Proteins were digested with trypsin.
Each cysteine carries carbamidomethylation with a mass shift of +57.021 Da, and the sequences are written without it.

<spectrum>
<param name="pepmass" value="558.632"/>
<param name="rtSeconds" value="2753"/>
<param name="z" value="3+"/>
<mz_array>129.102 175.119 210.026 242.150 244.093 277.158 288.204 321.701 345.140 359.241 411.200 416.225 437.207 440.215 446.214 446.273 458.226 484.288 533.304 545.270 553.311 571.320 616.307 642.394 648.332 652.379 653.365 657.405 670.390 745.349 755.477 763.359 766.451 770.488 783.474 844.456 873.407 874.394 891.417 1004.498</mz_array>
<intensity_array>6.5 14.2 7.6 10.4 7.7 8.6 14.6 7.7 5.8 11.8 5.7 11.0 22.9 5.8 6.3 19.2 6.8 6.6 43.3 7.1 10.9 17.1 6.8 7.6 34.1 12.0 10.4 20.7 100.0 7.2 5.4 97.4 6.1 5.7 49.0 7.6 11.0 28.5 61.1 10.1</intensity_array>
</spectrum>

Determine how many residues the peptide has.
Length: 15 residues.

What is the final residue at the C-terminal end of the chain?
R (arginine).

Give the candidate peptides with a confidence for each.
1. KLNQSVIQDDSSAIR, 99%

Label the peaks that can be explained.
175.119: y1 | 288.204: y2 | 359.241: y3 | 446.273: y4 | 533.304: y5 | 648.332: y6 | 763.359: y7 | 891.417: y8 | 446.214: y8^2 | 1004.498: y9 | 484.288: b4 | 571.320: b5 | 670.390: b6 | 783.474: b7 | 745.349: y7-H2O | 873.407: y8-H2O | 874.394: y8-NH3 | 437.207: y8-H2O^2 | 553.311: b5-H2O | 277.158: b5-H2O^2 | 652.379: b6-H2O | 653.365: b6-NH3 | 766.451: b7-NH3 | 642.394: a6 | 755.477: a7 | 242.150: internal IQ
Probably co-isolated: AGDTLVGVVQR, charge 2, m/z 557.81; its peaks: 244.093: b3 | 345.140: b4 | 458.226: b5 | 657.405: y6 | 770.488: y7